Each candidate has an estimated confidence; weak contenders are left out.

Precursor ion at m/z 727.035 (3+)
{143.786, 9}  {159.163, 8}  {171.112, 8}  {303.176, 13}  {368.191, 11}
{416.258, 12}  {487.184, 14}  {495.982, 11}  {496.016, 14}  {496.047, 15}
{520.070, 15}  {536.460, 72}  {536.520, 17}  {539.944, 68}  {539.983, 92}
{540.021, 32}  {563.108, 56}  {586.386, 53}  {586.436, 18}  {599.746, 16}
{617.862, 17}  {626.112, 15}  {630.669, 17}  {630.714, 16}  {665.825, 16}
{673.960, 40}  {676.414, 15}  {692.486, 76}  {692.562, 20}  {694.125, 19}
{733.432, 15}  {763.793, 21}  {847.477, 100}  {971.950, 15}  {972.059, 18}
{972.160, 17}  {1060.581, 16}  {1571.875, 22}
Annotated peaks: 847.477 y7; 1060.581 y9; 733.432 y6; 676.414 y5; 303.176 y2; 416.258 y3; 368.191 b4-H2O; 171.112 b2
Best match: AVQSFGADQSQNVNGFIIQR
Match confidence: 0.90
Modified residues: none
Monoisotopic mass: 2178.0818 Da
Explained intensity: 18%
Bonds covered: 7 of 19
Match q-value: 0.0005
Protein match: Kinase, CDC7 (SS50377_16552, V6LGT2)
Species: Spironucleus salmonicida
Measured neutral mass: 2178.083 Da

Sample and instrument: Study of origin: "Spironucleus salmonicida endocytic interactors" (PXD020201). Species of origin: Spironucleus salmonicida. Experimental condition: extract: native anti-HA co-immunoprecipitation eluate. For digestion, trypsin was used. Analysis was carried out on Orbitrap Fusion Lumos.